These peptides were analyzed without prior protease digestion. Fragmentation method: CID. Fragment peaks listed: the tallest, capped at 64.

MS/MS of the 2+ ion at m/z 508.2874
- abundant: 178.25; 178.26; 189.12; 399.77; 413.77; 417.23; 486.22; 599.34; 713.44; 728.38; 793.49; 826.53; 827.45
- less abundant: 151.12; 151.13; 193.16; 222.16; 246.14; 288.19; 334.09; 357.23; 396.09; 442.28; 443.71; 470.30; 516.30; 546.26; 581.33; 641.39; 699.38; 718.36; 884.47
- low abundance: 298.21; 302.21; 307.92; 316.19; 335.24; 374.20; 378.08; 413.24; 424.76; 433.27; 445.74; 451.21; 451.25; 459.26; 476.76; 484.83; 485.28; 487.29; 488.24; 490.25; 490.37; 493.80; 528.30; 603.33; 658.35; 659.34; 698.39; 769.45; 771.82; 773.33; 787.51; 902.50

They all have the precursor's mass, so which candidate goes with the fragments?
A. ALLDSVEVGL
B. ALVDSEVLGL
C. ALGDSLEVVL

Answer: A

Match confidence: high
Assignments:
189.12: y2
288.19: y3
298.21: b3
413.24: b4
417.23: y4
516.30: y5
581.33: b6-H2O
599.34: b6
603.33: y6
718.36: y7
728.38: b7
827.45: b8
884.47: b9